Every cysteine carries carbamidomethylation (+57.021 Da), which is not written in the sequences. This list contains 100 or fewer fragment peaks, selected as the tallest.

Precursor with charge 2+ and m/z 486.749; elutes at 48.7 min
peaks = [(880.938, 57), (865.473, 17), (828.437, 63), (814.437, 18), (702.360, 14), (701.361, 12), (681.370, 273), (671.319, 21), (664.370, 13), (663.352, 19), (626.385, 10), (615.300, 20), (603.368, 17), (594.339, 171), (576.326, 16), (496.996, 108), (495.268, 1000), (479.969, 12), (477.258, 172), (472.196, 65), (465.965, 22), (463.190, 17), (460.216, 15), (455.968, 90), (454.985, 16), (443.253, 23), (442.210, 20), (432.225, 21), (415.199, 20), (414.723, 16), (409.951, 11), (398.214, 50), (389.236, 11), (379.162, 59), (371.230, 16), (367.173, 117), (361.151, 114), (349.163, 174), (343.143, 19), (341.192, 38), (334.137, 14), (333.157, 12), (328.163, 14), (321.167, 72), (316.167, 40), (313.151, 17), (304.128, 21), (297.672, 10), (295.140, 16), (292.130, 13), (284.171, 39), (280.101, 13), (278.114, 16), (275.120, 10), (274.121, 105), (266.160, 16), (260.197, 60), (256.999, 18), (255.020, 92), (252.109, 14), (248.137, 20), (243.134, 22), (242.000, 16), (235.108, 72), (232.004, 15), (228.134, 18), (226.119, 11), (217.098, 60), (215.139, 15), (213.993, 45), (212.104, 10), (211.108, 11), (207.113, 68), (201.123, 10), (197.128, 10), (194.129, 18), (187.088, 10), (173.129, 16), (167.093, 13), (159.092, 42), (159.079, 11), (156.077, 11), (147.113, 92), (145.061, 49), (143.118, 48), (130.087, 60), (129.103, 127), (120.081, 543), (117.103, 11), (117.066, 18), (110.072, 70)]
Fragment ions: immonium H (110.072); a2+ (117.066); immonium F (120.081); y1-H2O+ (129.103); y1-NH3+ (130.087); b2+ (145.061); y1+ (147.113); VP internal (197.128); SF-CO internal (207.113); PGG internal (212.104); SF-H2O internal (217.098); SF internal (235.108); y5++ (248.137); GGH internal (252.109); y2-H2O+ (266.160); b3-H2O+ (274.121); y2+ (284.171); b3+ (292.130); y6++ (297.672); y3+ (341.192); PGGH internal (349.163); b4-H2O+ (361.151); b4+ (379.162); y4+ (398.214); y8++ (414.723); b5-H2O+ (460.216); y5+ (495.268); y6+ (594.339); y7-H2O+ (663.352); b8-H2O+ (671.319); y7+ (681.370); y8+ (828.437)
Possible peptides:
1. GSFSVPGGHK: secure, 99%
Modifications: none | Formula: C43H65N13O13 | Calculated monoisotopic mass: 971.4825 Da | Explained intensity: 67% | Bonds covered: 8 of 9 | From protein: Guanylate-binding protein 6 (GBP6, Q6ZN66) | Location: 424-433 | Protein's organism: Homo sapiens | Neutral mass: 971.483 Da | Stretches of unproven order: G1-S2

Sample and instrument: The sample originates from Homo sapiens. For these spectra the fragmentation method was HCD.